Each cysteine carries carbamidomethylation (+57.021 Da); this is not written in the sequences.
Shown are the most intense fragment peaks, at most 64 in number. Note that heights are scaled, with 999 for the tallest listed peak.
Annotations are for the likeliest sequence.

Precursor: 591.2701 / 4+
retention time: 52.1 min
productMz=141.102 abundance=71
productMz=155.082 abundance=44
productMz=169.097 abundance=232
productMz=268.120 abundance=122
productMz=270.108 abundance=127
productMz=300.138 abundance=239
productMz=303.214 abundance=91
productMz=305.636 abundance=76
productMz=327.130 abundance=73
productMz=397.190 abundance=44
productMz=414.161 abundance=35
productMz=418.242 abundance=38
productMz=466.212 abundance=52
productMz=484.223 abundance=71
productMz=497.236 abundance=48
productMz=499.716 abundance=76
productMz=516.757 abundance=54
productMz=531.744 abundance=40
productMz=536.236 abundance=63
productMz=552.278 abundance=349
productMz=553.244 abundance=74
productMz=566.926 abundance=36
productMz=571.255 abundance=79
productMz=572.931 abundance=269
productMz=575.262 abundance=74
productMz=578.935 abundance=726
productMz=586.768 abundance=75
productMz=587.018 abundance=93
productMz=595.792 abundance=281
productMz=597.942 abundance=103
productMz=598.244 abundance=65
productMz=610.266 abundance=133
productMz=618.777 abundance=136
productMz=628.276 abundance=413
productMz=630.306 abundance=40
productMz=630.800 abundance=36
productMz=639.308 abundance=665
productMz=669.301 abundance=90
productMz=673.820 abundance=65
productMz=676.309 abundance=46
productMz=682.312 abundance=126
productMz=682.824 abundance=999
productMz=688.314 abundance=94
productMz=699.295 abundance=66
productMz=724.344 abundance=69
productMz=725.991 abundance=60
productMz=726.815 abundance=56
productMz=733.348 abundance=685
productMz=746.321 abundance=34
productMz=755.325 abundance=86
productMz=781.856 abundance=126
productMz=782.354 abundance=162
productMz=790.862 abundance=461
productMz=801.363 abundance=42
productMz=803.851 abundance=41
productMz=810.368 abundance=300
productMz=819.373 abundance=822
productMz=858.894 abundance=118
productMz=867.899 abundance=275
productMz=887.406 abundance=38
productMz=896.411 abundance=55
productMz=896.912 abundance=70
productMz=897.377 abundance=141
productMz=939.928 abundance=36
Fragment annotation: 303.214 (y2), 418.242 (y3), 516.757 (y8 2+), 552.278 (y9 2+), 595.792 (y10 2+), 639.308 (y11 2+), 682.824 (y12 2+), 733.348 (y13 2+), 790.862 (y14 2+), 819.373 (y15 2+), 867.899 (y16 2+), 578.935 (y16 3+), 896.411 (y17 2+), 597.942 (y17 3+), 939.928 (y18 2+), 688.314 (y20 3+), 169.097 (b2), 300.138 (b3), 397.190 (b4), 484.223 (b5), 571.255 (b6), 628.276 (b7), 782.354 (b9), 897.377 (b10), 630.306 (y11-H2O 2+), 630.800 (y11-NH3 2+), 673.820 (y12-H2O 2+), 724.344 (y13-H2O 2+), 781.856 (y14-H2O 2+), 810.368 (y15-H2O 2+), 858.894 (y16-H2O 2+), 887.406 (y17-H2O 2+), 466.212 (b5-H2O), 553.244 (b6-H2O), 610.266 (b7-H2O), 141.102 (a2), 586.768 (prec-H2O 4+), 587.018 (prec-NH3 4+), 155.082 (internal-GP), 270.108 (internal-PGD), 327.130 (internal-GPGD), 896.912 (y17 2+ 13C)
Best hit: PAMPSSGPGDTSSSAAEREEDRK (high)
Precursor error: +0.4 ppm
Bond coverage: 16 of 22
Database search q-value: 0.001
From protein: DNA (cytosine-5)-methyltransferase 3A (DNMT3A, Q9Y6K1)
Protein positions: 2-24
Precursor neutral mass: 2361.051 Da
Order not shown by the fragments: P1-A2, A16-E20, R22-K23

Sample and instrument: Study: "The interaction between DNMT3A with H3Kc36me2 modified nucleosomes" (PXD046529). The sample derives from Homo sapiens. Experimental condition: material: recombinant DNMT3A1 (1-427) in complex with H3Kc36me2 nucleosomes; treatment: EDC/sulfo-NHS cross-linking; extract: gel bands above DNMT3A1 1-427, tryptic digest. The protease here was trypsin. The instrument used was Orbitrap Fusion Lumos.